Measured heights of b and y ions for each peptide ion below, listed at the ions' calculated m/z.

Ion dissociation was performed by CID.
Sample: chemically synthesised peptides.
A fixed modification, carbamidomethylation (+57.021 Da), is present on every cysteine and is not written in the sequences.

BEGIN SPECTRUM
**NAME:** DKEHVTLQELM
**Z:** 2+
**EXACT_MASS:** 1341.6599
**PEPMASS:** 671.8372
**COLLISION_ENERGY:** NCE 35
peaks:
• 244.129, 0.9 "b2"
• 263.142, 5.3 "y2"
• 305.153, 0.1 "b5 2+"
• 373.172, 1.5 "b3"
• 392.185, 2.2 "y3"
• 412.219, 0.8 "b7 2+"
• 476.248, 5.4 "b8 2+"
• 510.231, 11.9 "b4"
• 520.244, 7.3 "y4"
• 540.770, 37.1 "b9 2+"
• 550.276, 1.1 "y9 2+"
• 597.312, 100.0 "b10 2+"
• 609.299, 35.9 "b5"
• 614.324, 4.8 "y10 2+"
• 633.328, 5.3 "y5"
• 710.347, 9.5 "b6"
• 734.375, 12.7 "y6"
• 823.431, 19.3 "b7"
• 833.444, 4.0 "y7"
• 951.489, 19.1 "b8"
• 970.503, 3.0 "y8"
• 1080.532, 18.0 "b9"
• 1099.545, 2.6 "y9"
• 1193.616, 3.5 "b10"
END SPECTRUM

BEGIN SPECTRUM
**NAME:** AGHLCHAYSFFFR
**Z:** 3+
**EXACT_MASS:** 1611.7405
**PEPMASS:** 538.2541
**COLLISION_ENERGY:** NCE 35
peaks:
• 175.119, 2.3 "y1"
• 190.108, 0.5 "b4 2+"
• 235.132, 4.5 "y3 2+"
• 266.125, 14.6 "b3"
• 270.123, 1.7 "b5 2+"
• 308.666, 2.2 "y4 2+"
• 322.187, 7.9 "y2"
• 338.653, 49.0 "b6 2+"
• 352.182, 4.6 "y5 2+"
• 374.171, 69.9 "b7 2+"
• 379.209, 7.9 "b4"
• 433.713, 5.8 "y6 2+"
• 455.703, 71.8 "b8 2+"
• 469.232, 27.6 "y7 2+"
• 469.256, 27.6 "y3"
• 499.219, 28.2 "b9 2+"
• 539.240, 0.1 "b5"
• 572.753, 7.0 "b10 2+"
• 616.324, 33.0 "y4"
• 617.777, 33.1 "y9 2+"
• 646.287, 7.7 "b11 2+"
• 674.319, 56.4 "y10 2+"
• 676.298, 28.2 "b6"
• 703.356, 100.0 "y5"
• 719.822, 3.0 "b12 2+"
• 742.848, 14.4 "y11 2+"
• 747.336, 13.6 "b7"
• 771.359, 3.2 "y12 2+"
• 866.420, 68.3 "y6"
• 910.399, 1.7 "b8"
• 937.457, 22.3 "y7"
• 997.431, 0.6 "b9"
• 1074.516, 1.3 "y8"
• 1144.499, 0.3 "b10"
• 1234.546, 0.2 "y9"
• 1291.568, 0.1 "b11"
END SPECTRUM

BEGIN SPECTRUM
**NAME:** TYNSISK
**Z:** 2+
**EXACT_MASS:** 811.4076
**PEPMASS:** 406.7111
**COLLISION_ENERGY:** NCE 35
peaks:
• 147.113, 2.5 "y1"
• 234.145, 3.2 "y2"
• 265.118, 26.1 "b2"
• 274.656, 0.4 "y5 2+"
• 347.229, 2.5 "y3"
• 356.187, 3.1 "y6 2+"
• 379.161, 8.9 "b3"
• 434.261, 8.3 "y4"
• 466.193, 0.9 "b4"
• 548.304, 100.0 "y5"
• 579.277, 0.7 "b5"
• 666.309, 1.3 "b6"
• 711.367, 6.2 "y6"
END SPECTRUM

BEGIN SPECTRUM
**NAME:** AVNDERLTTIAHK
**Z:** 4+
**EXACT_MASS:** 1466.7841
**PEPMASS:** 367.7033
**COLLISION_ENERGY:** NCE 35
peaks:
• 119.074, 0.1 "y3 3+"
• 142.589, 0.2 "y2 2+"
• 147.113, 0.9 "y1"
• 171.113, 7.0 "b2"
• 178.108, 0.5 "y3 2+"
• 190.452, 0.1 "y5 3+"
• 224.134, 0.2 "y6 3+"
• 234.650, 1.1 "y4 2+"
• 261.829, 1.0 "y7 3+"
• 284.172, 0.9 "y2"
• 285.156, 1.4 "b3"
• 285.174, 1.4 "y5 2+"
• 313.863, 0.8 "y8 3+"
• 335.698, 1.8 "y6 2+"
• 343.167, 1.9 "b6 2+"
• 355.209, 6.8 "y3"
• 356.877, 34.9 "y9 3+"
• 392.240, 0.8 "y7 2+"
• 395.219, 2.5 "y10 3+"
• 400.183, 5.7 "b4"
• 433.233, 100.0 "y11 3+"
• 441.233, 3.4 "b12 3+"
• 450.233, 5.7 "b8 2+"
• 466.256, 11.4 "y12 3+"
• 468.293, 1.5 "y4"
• 500.757, 2.4 "b9 2+"
• 529.225, 0.2 "b5"
• 534.812, 3.7 "y9 2+"
• 557.299, 0.2 "b10 2+"
• 569.341, 1.7 "y5"
• 592.325, 1.7 "y10 2+"
• 592.817, 1.2 "b11 2+"
• 649.347, 0.5 "y11 2+"
• 661.347, 0.1 "b12 2+"
• 670.388, 0.2 "y6"
• 685.326, 0.1 "b6"
• 783.472, 0.1 "y7"
• 798.410, 0.1 "b7"
• 899.458, 0.1 "b8"
• 1000.506, 0.1 "b9"
• 1113.590, 0.1 "b10"
END SPECTRUM